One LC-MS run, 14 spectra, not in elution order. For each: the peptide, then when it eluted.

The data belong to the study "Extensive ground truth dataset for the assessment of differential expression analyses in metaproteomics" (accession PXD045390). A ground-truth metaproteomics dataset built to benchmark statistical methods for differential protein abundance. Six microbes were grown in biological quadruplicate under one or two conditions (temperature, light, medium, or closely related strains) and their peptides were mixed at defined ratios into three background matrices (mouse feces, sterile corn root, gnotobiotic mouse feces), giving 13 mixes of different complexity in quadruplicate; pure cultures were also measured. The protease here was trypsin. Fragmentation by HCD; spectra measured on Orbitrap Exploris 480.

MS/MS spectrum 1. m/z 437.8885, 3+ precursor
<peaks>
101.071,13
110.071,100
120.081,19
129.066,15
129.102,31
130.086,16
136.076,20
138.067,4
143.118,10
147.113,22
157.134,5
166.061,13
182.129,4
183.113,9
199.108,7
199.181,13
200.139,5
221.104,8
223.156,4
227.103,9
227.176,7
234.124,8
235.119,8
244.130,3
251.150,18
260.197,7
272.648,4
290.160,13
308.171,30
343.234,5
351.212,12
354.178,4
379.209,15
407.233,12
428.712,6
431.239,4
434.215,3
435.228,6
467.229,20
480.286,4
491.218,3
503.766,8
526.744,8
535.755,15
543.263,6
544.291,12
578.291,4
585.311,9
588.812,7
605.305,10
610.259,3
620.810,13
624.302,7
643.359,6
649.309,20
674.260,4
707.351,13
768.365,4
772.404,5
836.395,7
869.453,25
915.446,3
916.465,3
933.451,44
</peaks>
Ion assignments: 101.071: a_2 | 110.071: H immonium | 129.066: b_2 | 129.102: y_1-H2O | 130.086: y_1-NH3 | 136.076: Y immonium | 147.113: y_1 | 199.108: int PE-CO | 223.156: int IH-CO | 227.103: int PE | 235.119: int HP | 251.150: int IH | 260.197: y_2 | 272.648: y_4++ | 308.171: int GIH | 343.234: y_3-CH4SO | 351.212: a_4 | 354.178: y_5++ | 379.209: b_4 | 407.233: y_3 | 435.228: y_7-CH4SO++ | 467.229: y_7++ | 526.744: b_9++ | 535.755: y_8++ | 544.291: y_4 | 588.812: y_10-CH4SO++ | 605.305: b_6 | 620.810: y_10++ | 643.359: y_5-CH4SO | 674.260: int PEYHM[Oxidation] | 707.351: y_5 | 768.365: b_7 | 772.404: y_6-CH4SO | 836.395: y_6 | 869.453: y_7-CH4SO | 915.446: y_7-H2O | 933.451: y_7
Best candidate: AGIHPEYHM[Oxidation]IK
ID confidence: 0.99
Eluted at 40.1 min

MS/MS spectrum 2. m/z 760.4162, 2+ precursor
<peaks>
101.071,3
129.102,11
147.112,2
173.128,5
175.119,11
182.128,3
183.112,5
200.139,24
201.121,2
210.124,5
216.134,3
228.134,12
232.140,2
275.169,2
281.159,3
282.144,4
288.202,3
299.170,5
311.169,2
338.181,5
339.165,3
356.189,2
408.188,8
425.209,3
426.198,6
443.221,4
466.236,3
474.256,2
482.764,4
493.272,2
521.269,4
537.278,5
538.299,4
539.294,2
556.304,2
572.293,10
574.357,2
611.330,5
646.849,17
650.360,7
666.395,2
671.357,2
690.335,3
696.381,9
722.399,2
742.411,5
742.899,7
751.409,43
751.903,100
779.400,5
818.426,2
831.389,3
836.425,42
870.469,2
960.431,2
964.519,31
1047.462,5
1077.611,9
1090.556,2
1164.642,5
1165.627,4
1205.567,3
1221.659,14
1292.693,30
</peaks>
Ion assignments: 101.071: a_1 | 173.128: int SI-CO | 175.119: y_1 | 183.112: int SI-H2O | 200.139: a_2 | 201.121: int SI | 210.124: b_2-H2O | 228.134: b_2 | 281.159: b_3-H2O | 282.144: b_3-NH3 | 299.170: b_3 | 338.181: y_2 | 339.165: b_4-NH3 | 356.189: b_4 | 425.209: b_5-H2O | 426.198: b_5-NH3 | 443.221: b_5 | 466.236: y_3 | 474.256: y_8-NH3++ | 482.764: y_8++ | 537.278: y_4 | 538.299: b_6-H2O | 556.304: b_6 | 611.330: y_11++ | 646.849: y_12++ | 650.360: y_5 | 666.395: b_7-H2O | 696.381: y_13++ | 751.409: parent-H2O++ | 751.903: parent-NH3++ | 779.400: y_6 | 818.426: y_7-H2O | 836.425: y_7 | 870.469: b_9 | 964.519: y_8 | 1077.611: y_9 | 1164.642: y_10 | 1165.627: b_12-NH3 | 1221.659: y_11 | 1292.693: y_12
Best candidate: QVAGSIKGELAQYR
ID confidence: 0.99
Eluted at 57.5 min

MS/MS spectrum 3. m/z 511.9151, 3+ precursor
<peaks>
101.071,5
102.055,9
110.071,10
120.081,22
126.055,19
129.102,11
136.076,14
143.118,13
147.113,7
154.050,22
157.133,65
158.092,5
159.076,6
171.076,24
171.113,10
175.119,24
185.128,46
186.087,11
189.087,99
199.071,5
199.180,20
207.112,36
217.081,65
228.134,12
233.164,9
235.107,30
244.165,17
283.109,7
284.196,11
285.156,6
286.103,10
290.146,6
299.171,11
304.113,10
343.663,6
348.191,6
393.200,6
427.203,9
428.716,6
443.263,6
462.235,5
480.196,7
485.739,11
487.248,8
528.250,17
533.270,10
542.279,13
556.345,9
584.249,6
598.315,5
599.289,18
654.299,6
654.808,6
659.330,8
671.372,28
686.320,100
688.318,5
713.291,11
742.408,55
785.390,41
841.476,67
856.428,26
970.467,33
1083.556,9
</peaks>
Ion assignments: 102.055: E immonium | 110.071: H immonium | 120.081: F immonium | 143.118: int AV-CO | 158.092: y_1-NH3 | 159.076: int SA | 171.113: int AV | 175.119: y_1 | 186.087: int NA | 189.087: a_2 | 199.071: b_2-H2O | 207.112: int SF-CO | 217.081: b_2 | 228.134: int LN | 235.107: int SF | 285.156: int NAV | 286.103: b_3-H2O | 290.146: y_2 | 299.171: int LNA | 304.113: b_3 | 343.663: y_6++ | 348.191: int SFL | 393.200: y_7++ | 427.203: y_3 | 428.716: y_8++ | 462.235: int SFLN | 485.739: y_9++ | 528.250: y_4 | 533.270: y_10-H2O++ | 542.279: y_10++ | 599.289: y_5 | 659.330: y_12++ | 686.320: y_6 | 785.390: y_7 | 856.428: y_8 | 970.467: y_9 | 1083.556: y_10
Best candidate: SESFLNAVSATHDR
ID confidence: 0.99
Eluted at 64.3 min

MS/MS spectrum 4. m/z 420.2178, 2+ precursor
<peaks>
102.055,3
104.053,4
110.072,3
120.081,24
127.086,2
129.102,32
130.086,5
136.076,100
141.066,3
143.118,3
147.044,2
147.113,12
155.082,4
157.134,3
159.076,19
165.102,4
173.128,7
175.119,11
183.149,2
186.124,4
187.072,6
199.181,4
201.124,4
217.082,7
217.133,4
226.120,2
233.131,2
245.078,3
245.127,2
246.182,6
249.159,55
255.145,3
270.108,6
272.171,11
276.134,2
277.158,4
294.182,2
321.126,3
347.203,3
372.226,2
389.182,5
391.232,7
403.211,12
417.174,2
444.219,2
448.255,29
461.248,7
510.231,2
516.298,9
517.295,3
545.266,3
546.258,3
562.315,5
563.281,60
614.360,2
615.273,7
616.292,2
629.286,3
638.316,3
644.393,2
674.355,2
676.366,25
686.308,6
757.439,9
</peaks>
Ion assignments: 120.081: F immonium | 127.086: int GP-CO | 129.102: y_1-H2O | 130.086: y_1-NH3 | 136.076: Y immonium | 147.113: y_1 | 155.082: int GP | 217.133: int PF-CO | 245.127: int PF | 249.159: a_2 | 270.108: int DGP | 277.158: b_2 | 294.182: y_2 | 391.232: y_3 | 417.174: int DGPF | 448.255: y_4 | 545.266: y_5-H2O | 546.258: b_5 | 563.281: y_5 | 676.366: y_6
Best candidate: YIDGPFK
ID confidence: 0.99
Eluted at 61.3 min

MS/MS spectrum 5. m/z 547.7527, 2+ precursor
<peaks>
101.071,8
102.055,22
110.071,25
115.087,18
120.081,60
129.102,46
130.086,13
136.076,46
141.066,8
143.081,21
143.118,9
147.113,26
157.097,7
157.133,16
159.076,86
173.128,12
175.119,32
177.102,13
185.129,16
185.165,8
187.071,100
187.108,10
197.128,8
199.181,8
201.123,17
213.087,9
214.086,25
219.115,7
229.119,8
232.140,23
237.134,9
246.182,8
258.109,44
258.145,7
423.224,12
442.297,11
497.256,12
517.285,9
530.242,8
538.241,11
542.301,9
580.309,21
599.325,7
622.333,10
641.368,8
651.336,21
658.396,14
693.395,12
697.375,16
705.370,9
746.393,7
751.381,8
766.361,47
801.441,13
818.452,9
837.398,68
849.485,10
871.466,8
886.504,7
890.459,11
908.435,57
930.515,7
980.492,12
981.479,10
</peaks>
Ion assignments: 102.055: E immonium | 115.087: int AA-CO | 120.081: F immonium | 129.102: y_1-H2O | 130.086: y_1-NH3 | 143.081: int AA | 147.113: y_1 | 159.076: a_2 | 187.071: b_2 | 201.123: int DL-CO | 229.119: int DL | 258.109: b_3 | 258.145: y_2-H2O | 423.224: y_3 | 651.336: y_5 | 766.361: y_6 | 837.398: y_7 | 908.435: y_8
Best candidate: DAAADLDFEK
ID confidence: 0.99
Eluted at 72.8 min

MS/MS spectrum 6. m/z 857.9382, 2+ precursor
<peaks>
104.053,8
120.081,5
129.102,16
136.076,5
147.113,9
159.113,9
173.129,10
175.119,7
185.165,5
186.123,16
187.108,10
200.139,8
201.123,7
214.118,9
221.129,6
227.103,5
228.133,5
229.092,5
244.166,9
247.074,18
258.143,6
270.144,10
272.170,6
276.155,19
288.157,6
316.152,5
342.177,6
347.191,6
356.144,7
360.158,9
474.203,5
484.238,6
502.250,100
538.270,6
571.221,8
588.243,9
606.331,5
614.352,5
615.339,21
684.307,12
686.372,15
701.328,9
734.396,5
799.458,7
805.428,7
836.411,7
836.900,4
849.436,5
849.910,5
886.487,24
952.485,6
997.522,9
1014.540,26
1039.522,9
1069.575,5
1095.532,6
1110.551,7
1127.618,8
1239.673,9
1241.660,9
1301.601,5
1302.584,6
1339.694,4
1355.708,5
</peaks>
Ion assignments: 104.053: M immonium | 129.102: y_1-H2O | 147.113: y_1 | 173.129: int SL-CO | 200.139: int IN-CO | 201.123: int SL | 227.103: int PE | 228.133: int IN | 229.092: int NN | 247.074: b_2 | 258.143: y_2-H2O | 276.155: y_2 | 342.177: int INN | 356.144: int PEE | 360.158: b_3 | 474.203: b_4 | 484.238: y_4-H2O | 502.250: y_4 | 571.221: b_5-NH3 | 588.243: b_5 | 615.339: y_5 | 684.307: b_6-NH3 | 686.372: y_6 | 701.328: b_6 | 799.458: y_7 | 849.436: parent-NH3++ | 886.487: y_8 | 997.522: y_9-NH3 | 1014.540: y_9 | 1127.618: y_10 | 1241.660: y_11 | 1355.708: y_12
Best candidate: MDINNLQSLALPEEK
ID confidence: 0.99
Eluted at 108.0 min

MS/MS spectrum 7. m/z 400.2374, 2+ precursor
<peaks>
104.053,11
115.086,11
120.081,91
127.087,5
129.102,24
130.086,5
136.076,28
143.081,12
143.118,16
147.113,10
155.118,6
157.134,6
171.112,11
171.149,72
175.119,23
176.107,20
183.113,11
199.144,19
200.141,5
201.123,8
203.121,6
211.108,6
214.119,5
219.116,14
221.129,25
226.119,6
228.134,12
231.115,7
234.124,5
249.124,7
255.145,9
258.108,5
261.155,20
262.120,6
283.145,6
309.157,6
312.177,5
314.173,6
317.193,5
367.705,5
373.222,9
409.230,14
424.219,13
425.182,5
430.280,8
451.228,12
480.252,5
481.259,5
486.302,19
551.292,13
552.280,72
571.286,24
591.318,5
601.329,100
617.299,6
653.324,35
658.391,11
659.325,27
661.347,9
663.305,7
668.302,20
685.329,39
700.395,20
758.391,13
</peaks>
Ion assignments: 171.149: a_2 | 175.119: y_1 | 199.144: b_2 | 255.145: y_2-NH3 | 314.173: b_3 | 373.222: y_3 | 486.302: y_4 | 601.329: y_5 | 700.395: y_6
Best candidate: VVDITPR
ID confidence: 0.95
Eluted at 50.1 min

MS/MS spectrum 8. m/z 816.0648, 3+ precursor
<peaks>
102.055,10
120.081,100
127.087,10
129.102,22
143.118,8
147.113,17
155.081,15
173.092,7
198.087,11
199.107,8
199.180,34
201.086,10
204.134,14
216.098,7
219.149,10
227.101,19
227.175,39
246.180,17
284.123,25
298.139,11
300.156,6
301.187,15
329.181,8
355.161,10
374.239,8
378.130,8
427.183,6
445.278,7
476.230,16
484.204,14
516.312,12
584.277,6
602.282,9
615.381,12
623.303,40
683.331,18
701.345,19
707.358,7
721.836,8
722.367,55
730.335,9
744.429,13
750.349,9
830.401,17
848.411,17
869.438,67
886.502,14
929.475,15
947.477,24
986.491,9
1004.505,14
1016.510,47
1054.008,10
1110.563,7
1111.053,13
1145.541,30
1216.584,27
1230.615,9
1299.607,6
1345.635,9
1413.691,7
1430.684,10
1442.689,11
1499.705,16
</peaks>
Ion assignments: 102.055: E immonium | 120.081: F immonium | 127.087: int GP-CO | 129.102: y_1-H2O | 147.113: y_1 | 155.081: int GP | 173.092: int EA-CO | 198.087: b_3-H2O | 199.107: int PE-CO | 201.086: int EA | 216.098: b_3 | 227.101: int PE | 246.180: y_2 | 284.123: int GPE | 298.139: int PEA | 301.187: a_4 | 329.181: b_4 | 355.161: int GPEA | 378.130: int FDD | 427.183: int PEAE | 476.230: y_4 | 584.277: b_7-H2O | 602.282: b_7 | 623.303: y_5 | 683.331: b_8-H2O | 701.345: b_8 | 721.836: y_12++ | 722.367: y_6 | 750.349: y_13++ | 830.401: b_9-H2O | 848.411: b_9 | 869.438: y_7 | 929.475: b_10-H2O | 947.477: b_10 | 986.491: b_11-H2O | 1004.505: b_11 | 1016.510: y_8 | 1145.541: y_9 | 1216.584: y_10 | 1230.615: b_13 | 1345.635: y_11 | 1430.684: b_15 | 1442.689: y_12 | 1499.705: y_13
Best candidate: ASGIGDTVFVGPEAEFFVFDDVK
ID confidence: 0.99
Likely interfering peptide: LLLGEGVEKEETDFAAEVAAAVKG (3+, m/z 816.10): 204.134: y_2 | 227.175: b_2 | 374.239: y_4 | 445.278: y_5 | 516.312: y_6 | 615.381: y_7 | 744.429: y_8 | 886.502: y_10
Eluted at 126.8 min

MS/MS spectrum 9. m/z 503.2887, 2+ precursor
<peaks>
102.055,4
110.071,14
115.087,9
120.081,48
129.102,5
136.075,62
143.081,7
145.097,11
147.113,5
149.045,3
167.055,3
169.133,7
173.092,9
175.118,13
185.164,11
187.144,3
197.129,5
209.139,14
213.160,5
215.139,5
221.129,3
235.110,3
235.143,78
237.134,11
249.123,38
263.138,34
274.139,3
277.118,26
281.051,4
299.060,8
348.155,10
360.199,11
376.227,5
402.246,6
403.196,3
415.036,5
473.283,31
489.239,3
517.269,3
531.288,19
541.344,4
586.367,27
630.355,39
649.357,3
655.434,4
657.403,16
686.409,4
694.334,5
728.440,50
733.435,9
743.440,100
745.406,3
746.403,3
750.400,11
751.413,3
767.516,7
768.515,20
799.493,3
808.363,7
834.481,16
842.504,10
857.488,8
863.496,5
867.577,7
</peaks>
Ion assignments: 102.055: E immonium | 136.075: Y immonium | 175.118: y_1 | 185.164: int VL-CO | 213.160: int VL | 235.143: a_2 | 263.138: b_2 | 376.227: b_3 | 402.246: y_3 | 531.288: y_4 | 630.355: y_5 | 743.440: y_6 | 842.504: y_7
Best candidate: YVLVENLR
ID confidence: 0.99
Likely interfering peptide: FEAAILNAR (2+, m/z 502.78): 277.118: b_2 | 348.155: b_3 | 360.199: y_3 | 473.283: y_4 | 586.367: y_5 | 657.403: y_6 | 728.440: y_7 | 857.488: y_8
Eluted at 73.1 min

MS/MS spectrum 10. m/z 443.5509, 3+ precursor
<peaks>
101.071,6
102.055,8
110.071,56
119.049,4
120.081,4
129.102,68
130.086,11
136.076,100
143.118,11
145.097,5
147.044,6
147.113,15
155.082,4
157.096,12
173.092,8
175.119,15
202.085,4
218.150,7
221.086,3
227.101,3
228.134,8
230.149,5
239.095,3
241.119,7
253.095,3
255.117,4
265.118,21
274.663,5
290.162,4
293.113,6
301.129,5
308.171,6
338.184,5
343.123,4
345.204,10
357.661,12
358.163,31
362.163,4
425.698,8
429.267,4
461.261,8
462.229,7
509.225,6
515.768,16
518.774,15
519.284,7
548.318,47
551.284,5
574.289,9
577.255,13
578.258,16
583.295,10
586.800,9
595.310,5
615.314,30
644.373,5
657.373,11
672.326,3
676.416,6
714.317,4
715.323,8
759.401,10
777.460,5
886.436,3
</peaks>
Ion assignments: 102.055: E immonium | 136.076: Y immonium | 175.119: y_1 | 265.118: a_2 | 274.663: y_4++ | 293.113: b_2 | 338.184: y_2 | 461.261: y_8++ | 518.774: y_9++ | 548.318: y_4 | 574.289: y_10-H2O++ | 583.295: y_10++ | 676.416: y_5 | 777.460: y_6
Best candidate: YEDGSTKPLYR
ID confidence: 0.90
Eluted at 41.1 min

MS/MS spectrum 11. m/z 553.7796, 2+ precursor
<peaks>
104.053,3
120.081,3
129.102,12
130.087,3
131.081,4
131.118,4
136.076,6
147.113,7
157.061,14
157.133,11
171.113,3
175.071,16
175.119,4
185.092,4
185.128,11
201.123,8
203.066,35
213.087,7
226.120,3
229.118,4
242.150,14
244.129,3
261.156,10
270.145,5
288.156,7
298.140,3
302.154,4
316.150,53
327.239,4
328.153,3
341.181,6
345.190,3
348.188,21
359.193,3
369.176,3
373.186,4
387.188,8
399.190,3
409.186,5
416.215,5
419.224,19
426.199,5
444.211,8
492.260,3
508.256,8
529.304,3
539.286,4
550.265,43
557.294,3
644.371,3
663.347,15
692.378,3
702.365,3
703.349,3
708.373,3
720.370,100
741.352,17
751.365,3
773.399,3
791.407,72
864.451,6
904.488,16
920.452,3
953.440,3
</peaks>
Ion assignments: 104.053: M immonium | 129.102: y_1-H2O | 130.087: y_1-NH3 | 147.113: y_1 | 157.133: int LA-CO | 171.113: int GI | 175.071: a_2 | 185.128: int LA | 201.123: int DL-CO | 203.066: b_2 | 229.118: int DL | 242.150: int LAG | 244.129: y_2-NH3 | 261.156: y_2 | 288.156: a_3 | 298.140: b_3-H2O | 302.154: int GIM | 316.150: b_3 | 348.188: y_3 | 359.193: a_4 | 369.176: b_4-H2O | 387.188: b_4 | 416.215: a_5 | 419.224: y_4 | 426.199: b_5-H2O | 444.211: b_5 | 539.286: b_6-H2O | 550.265: y_5 | 557.294: b_6 | 663.347: y_6 | 702.365: y_7-H2O | 703.349: y_7-NH3 | 720.370: y_7 | 741.352: b_8-H2O | 773.399: y_8-H2O | 791.407: y_8 | 904.488: y_9
Best candidate: SDLAGIMASNK
ID confidence: 0.99
Eluted at 66.4 min

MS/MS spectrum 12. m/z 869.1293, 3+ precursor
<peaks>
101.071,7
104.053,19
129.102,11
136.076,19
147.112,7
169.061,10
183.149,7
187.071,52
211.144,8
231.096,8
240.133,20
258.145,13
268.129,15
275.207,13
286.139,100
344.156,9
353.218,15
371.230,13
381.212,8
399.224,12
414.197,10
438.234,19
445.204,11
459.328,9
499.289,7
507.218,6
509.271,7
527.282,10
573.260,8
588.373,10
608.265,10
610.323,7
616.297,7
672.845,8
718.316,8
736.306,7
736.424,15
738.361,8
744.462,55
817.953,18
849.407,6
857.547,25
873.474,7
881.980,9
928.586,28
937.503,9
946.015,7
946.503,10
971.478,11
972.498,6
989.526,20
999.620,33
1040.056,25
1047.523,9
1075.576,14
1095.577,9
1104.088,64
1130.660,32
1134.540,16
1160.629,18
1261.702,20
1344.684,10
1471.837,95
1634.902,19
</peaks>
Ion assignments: 101.071: Q immonium | 104.053: M immonium | 129.102: y_1-H2O | 136.076: Y immonium | 147.112: y_1 | 169.061: b_2-H2O | 183.149: int PL-CO | 187.071: b_2 | 211.144: int PL | 258.145: a_3 | 268.129: b_3-H2O | 275.207: y_2 | 286.139: b_3 | 344.156: int SQQ | 371.230: a_4 | 381.212: b_4-H2O | 399.224: b_4 | 438.234: b_5-H2O | 445.204: int TSQQ | 459.328: y_4 | 499.289: a_6 | 507.218: int SQQY | 509.271: b_6-H2O | 527.282: b_6 | 588.373: y_5 | 610.323: b_7-H2O | 736.424: y_14++ | 744.462: y_7 | 817.953: y_15++ | 857.547: y_8 | 873.474: y_16-NH3++ | 881.980: y_16++ | 928.586: y_9 | 937.503: y_17-NH3++ | 946.015: y_17++ | 971.478: b_10 | 989.526: y_18++ | 999.620: y_10 | 1040.056: y_19++ | 1075.576: y_20++ | 1095.577: y_21-NH3++ | 1104.088: y_21++ | 1130.660: y_11 | 1134.540: b_11 | 1160.629: y_22++ | 1261.702: y_12 | 1344.684: b_13 | 1471.837: y_14 | 1634.902: y_15
Best candidate: EGVIGATSQQYPLMMAALGVEAIKK
ID confidence: 0.99
Eluted at 119.0 min

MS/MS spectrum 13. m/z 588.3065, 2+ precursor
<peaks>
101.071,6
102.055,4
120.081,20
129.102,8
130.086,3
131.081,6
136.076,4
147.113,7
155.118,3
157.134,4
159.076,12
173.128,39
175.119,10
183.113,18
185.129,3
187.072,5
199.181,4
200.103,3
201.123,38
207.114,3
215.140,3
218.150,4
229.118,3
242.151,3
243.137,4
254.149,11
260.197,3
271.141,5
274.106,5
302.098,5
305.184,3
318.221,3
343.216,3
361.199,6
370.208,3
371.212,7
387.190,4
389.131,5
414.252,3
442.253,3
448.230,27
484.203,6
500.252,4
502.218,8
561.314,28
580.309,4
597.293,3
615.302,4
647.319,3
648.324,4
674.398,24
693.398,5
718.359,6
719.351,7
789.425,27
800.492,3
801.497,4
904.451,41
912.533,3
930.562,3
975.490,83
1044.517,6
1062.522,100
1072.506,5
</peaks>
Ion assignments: 131.081: int SA-CO | 159.076: int SA | 173.128: a_2 | 175.119: y_1 | 183.113: b_2-H2O | 187.072: int AD | 201.123: b_2 | 229.118: int DL | 254.149: b_3-H2O | 274.106: int SAD | 302.098: int ADD | 361.199: y_2 | 387.190: b_4 | 389.131: int SADD | 448.230: y_3 | 484.203: b_5-H2O | 502.218: b_5 | 561.314: y_4 | 597.293: b_6-H2O | 615.302: b_6 | 674.398: y_5 | 789.425: y_6 | 904.451: y_7 | 975.490: y_8 | 1044.517: y_9-H2O | 1062.522: y_9
Best candidate: ISADDLLSWR
ID confidence: 0.99
Eluted at 109.9 min

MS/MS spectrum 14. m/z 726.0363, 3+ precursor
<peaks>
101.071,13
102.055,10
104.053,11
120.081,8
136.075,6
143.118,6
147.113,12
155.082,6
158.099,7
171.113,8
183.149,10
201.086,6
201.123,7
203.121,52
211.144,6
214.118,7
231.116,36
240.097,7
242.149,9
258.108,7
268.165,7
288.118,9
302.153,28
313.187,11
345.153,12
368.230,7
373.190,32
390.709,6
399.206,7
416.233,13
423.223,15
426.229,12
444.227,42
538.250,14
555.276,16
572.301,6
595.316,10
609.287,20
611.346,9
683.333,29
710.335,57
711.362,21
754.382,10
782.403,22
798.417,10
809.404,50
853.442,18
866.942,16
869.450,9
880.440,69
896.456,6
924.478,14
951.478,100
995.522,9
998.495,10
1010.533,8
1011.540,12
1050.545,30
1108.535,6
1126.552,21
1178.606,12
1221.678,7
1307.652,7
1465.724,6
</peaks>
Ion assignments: 101.071: Q immonium | 102.055: E immonium | 104.053: M immonium | 120.081: F immonium | 143.118: int VA-CO | 147.113: y_1 | 155.082: int PG | 171.113: int VA | 201.086: int AE | 201.123: int LS | 203.121: a_2 | 214.118: int AAA | 231.116: b_2 | 240.097: int EQ-H2O | 242.149: int VAA | 258.108: int EQ | 268.165: int PGL | 288.118: int SAE | 302.153: b_3 | 313.187: int VAAA | 373.190: b_4 | 416.233: a_5 | 423.223: y_3 | 444.227: b_5 | 538.250: y_4 | 555.276: int PGLSAE | 609.287: y_5 | 710.335: y_6 | 798.417: b_9 | 809.404: y_7 | 866.942: y_17++ | 869.450: b_10 | 880.440: y_8 | 951.478: y_9 | 998.495: b_11 | 1050.545: y_10 | 1108.535: b_12-H2O | 1126.552: b_12 | 1178.606: y_11 | 1307.652: y_12 | 1465.724: y_14
Best candidate: MVAAAPGLSAEQVAAVTADFEK
ID confidence: 0.99
Eluted at 116.5 min